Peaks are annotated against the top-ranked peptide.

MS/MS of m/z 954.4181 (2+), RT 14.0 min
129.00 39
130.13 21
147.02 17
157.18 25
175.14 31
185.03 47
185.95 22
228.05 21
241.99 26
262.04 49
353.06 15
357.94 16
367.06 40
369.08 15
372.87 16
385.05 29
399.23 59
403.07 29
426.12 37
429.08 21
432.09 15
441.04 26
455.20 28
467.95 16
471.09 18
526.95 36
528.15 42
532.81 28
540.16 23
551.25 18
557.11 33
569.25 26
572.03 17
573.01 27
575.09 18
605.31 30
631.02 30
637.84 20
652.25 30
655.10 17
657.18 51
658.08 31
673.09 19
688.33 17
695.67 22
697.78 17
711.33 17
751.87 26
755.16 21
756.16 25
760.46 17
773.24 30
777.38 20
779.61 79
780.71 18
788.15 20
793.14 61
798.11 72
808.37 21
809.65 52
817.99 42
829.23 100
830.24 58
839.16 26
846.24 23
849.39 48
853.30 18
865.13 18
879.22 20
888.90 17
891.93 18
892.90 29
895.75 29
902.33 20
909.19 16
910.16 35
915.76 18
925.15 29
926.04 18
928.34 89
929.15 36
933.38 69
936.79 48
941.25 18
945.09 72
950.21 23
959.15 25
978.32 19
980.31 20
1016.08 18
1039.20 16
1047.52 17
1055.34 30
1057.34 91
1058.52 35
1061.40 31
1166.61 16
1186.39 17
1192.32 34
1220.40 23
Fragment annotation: 175.14 [y1], 262.04 [y2], 399.23 [y3], 528.15 [y4], 657.18 [y5], 829.23 [y7], 928.34 [y8], 1057.34 [y9], 1220.40 [y10], 185.03 [b2], 429.08 [b4], 688.33 [b7], 980.31 [b9], 755.16 [y6-NH3], 569.25 [b6-H2O], 1061.40 [b10-H2O], 945.09 [precursor-H2O²⁺], 830.24 [y7 isotope], 929.15 [y8 isotope], 1058.52 [y9 isotope]
Possible sequences:
  IAEDGTTYEVGDEEHSR (confidence 0.99)
Formula: C78H118N22O34
Monoisotopic mass: 1906.8181 Da
Explained intensity: 30%
Bond coverage: 11 of 16
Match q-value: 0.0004
Precursor neutral mass: 1906.822 Da
Residues the ladder does not order: I1-A2, E3-D4, G5-T7, G11-D12

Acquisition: The study's record names Drosophila melanogaster and Homo sapiens. Sample details: strain: S2. Digested with trypsin. What were the spectra measured on? Orbitrap Fusion. The fragment scans are low resolution (about ±0.5 m/z).